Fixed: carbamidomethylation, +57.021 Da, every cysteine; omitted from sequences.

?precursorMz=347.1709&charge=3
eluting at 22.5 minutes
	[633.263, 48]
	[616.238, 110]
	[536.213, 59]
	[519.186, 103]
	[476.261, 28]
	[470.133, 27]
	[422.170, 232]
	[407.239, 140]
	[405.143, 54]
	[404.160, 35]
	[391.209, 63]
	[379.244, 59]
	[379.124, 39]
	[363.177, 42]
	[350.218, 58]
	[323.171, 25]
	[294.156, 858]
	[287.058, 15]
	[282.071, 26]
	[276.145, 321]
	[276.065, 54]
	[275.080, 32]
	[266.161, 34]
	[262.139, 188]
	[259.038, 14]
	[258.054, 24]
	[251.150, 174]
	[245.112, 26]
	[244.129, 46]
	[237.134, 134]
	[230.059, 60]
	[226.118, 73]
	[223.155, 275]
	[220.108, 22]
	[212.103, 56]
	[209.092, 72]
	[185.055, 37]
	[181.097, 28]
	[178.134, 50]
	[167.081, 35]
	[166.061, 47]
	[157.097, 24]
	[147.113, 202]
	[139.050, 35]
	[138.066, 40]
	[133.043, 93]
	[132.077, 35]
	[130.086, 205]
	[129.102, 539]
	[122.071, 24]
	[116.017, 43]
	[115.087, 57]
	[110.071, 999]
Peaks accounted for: [(147.113, "y1 +K"), (262.139, "y2 +D"), (422.170, "y3 +C"), (536.213, "y4 +N"), (633.263, "y5 +P"), (157.097, "b2 +GV"), (294.156, "b3 +H"), (407.239, "b4 +I"), (130.086, "y1-NH3"), (244.129, "y2-H2O"), (245.112, "y2-NH3"), (404.160, "y3-H2O"), (405.143, "y3-NH3"), (519.186, "y4-NH3"), (616.238, "y5-NH3"), (276.145, "b3-H2O"), (129.102, "a2"), (266.161, "a3"), (379.244, "a4"), (212.103, "internal PN"), (223.155, "internal HI-CO"), (237.134, "internal VH"), (251.150, "internal HI"), (275.080, "internal NC"), (276.065, "internal CD"), (350.218, "internal VHI"), (110.071, "imm. H"), (133.043, "imm. C(cam)")]
Candidate: GVHIPNCDK
P(correct): 99%
Calculated monoisotopic mass: 1038.4917 Da; Precursor error: -0.8 ppm; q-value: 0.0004; Residues the ladder does not order: G1-V2

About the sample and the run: The sample was sourced from Mus musculus. The digestion used trypsin. Instrument of acquisition: Q Exactive.